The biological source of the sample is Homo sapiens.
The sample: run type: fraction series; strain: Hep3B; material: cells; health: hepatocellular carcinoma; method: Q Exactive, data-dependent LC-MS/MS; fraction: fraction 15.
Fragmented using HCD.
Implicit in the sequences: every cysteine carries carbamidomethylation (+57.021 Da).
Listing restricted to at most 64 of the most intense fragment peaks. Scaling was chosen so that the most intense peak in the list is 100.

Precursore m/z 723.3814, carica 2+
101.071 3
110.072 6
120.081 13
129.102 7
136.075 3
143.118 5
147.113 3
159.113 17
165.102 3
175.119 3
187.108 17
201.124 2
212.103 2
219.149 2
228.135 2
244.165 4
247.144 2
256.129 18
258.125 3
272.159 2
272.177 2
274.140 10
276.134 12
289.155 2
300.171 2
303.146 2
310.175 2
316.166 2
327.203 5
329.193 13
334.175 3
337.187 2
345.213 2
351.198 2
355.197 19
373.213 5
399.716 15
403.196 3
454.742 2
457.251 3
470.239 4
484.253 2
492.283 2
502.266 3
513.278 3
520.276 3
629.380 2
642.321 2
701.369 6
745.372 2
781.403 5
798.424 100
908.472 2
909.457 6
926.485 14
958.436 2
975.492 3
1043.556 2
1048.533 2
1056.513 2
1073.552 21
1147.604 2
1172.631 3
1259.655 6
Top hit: SVSVFQPPFQPGR (very high)
Share of listed intensity explained: 77%
Bonds covered: 9 of 12
Source protein: Ubiquitin carboxyl-terminal hydrolase 19 (USP19, O94966)
Location: 867-879
Precursor neutral mass: 1444.748 Da
Order not fixed by the main ion series: S1-V2, P8-F9, P11-G12
Matched peaks:
175.12: y1
329.19: y3
457.25: y4
701.37: y6
798.42: y7
399.72: y7(2+)
926.49: y8
1073.55: y9
1172.63: y10
1259.66: y11
187.11: b2
274.14: b3
520.28: b5
781.40: y7-NH3
909.46: y8-NH3
256.13: b3-H2O
355.20: b4-H2O
502.27: b5-H2O
159.11: a2
492.28: a5
219.15: VF-CO internal
247.14: VF internal
276.13: FQ internal
316.17: SVF-H2O internal
334.18: SVF internal
470.24: FQPP internal
101.07: imm. Q
120.08: imm. F